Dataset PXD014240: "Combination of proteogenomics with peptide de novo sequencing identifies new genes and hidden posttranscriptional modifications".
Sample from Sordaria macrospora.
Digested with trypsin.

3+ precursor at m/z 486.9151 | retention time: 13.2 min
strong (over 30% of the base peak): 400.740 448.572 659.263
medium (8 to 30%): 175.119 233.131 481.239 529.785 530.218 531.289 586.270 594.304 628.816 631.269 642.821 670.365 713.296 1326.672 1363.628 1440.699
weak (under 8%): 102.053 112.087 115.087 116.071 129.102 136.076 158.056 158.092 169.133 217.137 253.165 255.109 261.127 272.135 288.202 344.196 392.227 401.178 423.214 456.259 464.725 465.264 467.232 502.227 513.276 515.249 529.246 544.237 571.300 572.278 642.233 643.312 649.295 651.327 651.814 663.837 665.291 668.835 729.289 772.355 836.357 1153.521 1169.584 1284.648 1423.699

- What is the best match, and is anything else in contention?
  DREEELRENIR 0.99

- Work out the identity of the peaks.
  112.09 is immonium R-NH3; 158.09 is y1-NH3; 175.12 is y1; 255.11 is b2-NH3; 272.14 is b2; 288.20 is y2; 344.20 is y5++; 392.23 is y6-NH3++; 400.74 is y6++; 401.18 is b3; 448.57 is y10+++; 456.26 is y7-H2O++; 464.73 is b7++; 465.26 is y7++; 481.24 is precursor-NH3+++; 502.23 is a4; 513.28 is y4-H2O; 529.25 is b8++; 529.79 is y8++; 530.22 is b4; 531.29 is y4; 544.24 is internal REEE; 586.27 is b9++; 594.30 is y9++; 631.27 is a5; 642.23 is b5-NH3; 659.26 is b5; 663.84 is y10-NH3++; 670.37 is y5-NH3; 772.36 is b6; 1153.52 is b9-H2O; 1169.58 is y9-H2O; 1326.67 is y10-NH3